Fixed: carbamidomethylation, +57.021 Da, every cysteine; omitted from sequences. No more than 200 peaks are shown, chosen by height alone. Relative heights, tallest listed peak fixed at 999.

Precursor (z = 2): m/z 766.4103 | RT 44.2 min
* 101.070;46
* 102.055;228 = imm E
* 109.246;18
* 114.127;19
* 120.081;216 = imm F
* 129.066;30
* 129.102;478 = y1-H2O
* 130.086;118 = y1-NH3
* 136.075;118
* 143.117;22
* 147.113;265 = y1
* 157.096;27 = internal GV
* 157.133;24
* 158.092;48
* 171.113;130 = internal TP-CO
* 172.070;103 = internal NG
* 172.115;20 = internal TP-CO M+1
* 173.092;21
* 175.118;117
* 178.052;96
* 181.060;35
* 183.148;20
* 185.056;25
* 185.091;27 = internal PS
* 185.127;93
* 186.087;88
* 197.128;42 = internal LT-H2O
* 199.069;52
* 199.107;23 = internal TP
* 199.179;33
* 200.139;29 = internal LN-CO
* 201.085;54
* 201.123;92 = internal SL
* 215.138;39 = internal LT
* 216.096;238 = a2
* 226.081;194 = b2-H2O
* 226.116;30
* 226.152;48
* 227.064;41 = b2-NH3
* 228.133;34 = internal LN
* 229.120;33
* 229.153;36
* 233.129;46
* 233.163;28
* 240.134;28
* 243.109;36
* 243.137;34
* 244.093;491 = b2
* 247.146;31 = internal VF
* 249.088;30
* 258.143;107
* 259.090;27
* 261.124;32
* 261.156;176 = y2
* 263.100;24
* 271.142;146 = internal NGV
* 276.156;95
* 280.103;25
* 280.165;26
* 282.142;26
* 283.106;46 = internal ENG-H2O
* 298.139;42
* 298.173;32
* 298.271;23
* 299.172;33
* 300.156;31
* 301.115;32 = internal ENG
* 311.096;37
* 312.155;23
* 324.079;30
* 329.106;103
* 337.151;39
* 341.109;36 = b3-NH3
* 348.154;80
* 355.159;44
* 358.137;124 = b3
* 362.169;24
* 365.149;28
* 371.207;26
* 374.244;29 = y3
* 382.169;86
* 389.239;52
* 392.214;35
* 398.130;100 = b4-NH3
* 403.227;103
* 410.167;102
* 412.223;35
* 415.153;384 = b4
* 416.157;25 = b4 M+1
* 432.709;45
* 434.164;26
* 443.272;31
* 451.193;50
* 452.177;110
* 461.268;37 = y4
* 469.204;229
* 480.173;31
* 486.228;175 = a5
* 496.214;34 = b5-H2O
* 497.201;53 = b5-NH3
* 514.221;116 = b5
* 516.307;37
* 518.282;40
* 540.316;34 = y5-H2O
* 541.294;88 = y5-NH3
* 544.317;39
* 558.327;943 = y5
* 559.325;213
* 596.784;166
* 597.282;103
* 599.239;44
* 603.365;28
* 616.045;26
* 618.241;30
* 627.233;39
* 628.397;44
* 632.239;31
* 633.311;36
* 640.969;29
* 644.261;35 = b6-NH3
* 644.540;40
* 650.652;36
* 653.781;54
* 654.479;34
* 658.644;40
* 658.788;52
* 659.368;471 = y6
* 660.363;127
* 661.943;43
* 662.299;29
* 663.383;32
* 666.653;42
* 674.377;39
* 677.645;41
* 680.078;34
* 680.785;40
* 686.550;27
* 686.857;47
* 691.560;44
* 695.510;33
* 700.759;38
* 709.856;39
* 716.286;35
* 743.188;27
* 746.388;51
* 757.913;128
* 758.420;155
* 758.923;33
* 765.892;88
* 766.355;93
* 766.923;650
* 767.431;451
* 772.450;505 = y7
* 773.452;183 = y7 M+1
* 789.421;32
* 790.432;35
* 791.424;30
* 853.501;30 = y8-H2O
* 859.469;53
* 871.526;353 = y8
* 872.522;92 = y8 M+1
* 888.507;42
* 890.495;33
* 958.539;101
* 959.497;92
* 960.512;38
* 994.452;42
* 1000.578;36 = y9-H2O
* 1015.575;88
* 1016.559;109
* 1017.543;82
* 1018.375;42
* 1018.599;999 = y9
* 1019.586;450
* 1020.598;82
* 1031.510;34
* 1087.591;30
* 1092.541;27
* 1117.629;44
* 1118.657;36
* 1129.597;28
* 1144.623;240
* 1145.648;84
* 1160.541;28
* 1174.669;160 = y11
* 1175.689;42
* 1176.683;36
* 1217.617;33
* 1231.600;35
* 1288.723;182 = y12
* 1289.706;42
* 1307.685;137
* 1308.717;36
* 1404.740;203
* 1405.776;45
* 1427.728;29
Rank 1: NENGVFVLTPSLNK 0.99
PTMs: none; Chemical formula: C68H110N18O22; Mass error: +1.2 ppm; Explained intensity: 48%; Cleavages seen: 12 of 13; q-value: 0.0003; Observed mass: 1530.806 Da; Residues the ladder does not order: N1-E2

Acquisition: The material is from Bacillus subtilis. Experimental condition: strain: NCIB3610. Proteins were subjected to digestion with trypsin. The measurements were made on Q Exactive.